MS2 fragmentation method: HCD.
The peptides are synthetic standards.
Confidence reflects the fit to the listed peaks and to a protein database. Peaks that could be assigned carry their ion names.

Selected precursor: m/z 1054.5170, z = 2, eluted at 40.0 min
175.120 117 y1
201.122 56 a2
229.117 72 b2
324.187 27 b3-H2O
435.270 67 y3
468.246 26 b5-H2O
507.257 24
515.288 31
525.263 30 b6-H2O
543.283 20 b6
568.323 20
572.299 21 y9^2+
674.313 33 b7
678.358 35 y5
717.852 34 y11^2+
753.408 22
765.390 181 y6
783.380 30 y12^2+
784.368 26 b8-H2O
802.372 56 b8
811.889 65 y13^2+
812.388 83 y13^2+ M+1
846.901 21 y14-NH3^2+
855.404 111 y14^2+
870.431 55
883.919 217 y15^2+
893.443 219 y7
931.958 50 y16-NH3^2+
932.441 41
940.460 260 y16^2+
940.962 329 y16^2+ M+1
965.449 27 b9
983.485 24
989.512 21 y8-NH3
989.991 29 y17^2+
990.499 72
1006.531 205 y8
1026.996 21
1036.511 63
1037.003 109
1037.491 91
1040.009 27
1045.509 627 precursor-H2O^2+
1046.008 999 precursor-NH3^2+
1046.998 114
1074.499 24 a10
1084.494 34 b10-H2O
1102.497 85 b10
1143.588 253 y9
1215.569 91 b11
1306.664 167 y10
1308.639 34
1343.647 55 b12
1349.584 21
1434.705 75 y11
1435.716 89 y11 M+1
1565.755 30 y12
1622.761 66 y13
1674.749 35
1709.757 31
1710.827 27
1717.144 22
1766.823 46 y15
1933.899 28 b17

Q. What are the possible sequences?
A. EVLGSGMQYHLQSNEFLR
ID confidence: 99%

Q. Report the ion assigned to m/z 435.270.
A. m/z 435.270, ion y3, the last 3 residues (FLR), charge 1+.

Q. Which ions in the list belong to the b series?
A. b2, b6, b7, b8, b9, b10, b11, b12 and b17.

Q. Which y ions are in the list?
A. y1, y3, y5, y6, y7, y8, y9, y10, y11, y12, y13, y14, y15, y16 and y17.

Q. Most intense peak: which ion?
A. That's precursor-NH3^2+ at m/z 1046.008, in other words the whole peptide after loss of ammonia.